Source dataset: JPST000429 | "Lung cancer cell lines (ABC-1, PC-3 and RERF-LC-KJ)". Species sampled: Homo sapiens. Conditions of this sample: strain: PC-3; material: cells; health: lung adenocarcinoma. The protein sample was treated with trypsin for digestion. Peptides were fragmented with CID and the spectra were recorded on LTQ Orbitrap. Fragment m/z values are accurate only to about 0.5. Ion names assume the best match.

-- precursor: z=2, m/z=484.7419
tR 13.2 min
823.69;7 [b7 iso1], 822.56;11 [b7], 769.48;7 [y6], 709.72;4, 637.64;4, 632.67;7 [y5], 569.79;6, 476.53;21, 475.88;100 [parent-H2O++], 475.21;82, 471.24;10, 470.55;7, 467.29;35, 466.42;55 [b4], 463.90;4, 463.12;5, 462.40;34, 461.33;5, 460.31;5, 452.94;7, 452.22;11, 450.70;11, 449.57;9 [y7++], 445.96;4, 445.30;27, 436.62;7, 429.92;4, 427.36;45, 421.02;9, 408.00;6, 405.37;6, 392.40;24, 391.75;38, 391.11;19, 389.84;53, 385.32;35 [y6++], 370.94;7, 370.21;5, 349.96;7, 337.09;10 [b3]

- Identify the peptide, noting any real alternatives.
  AQHEENIK
Estimated confidence: 95%

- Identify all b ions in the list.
  b3, b4 and b7.

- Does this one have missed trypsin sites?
  None present.

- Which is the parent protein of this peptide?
  Protein GOLM2 (GOLM2, Q6P4E1), residues 174 to 181.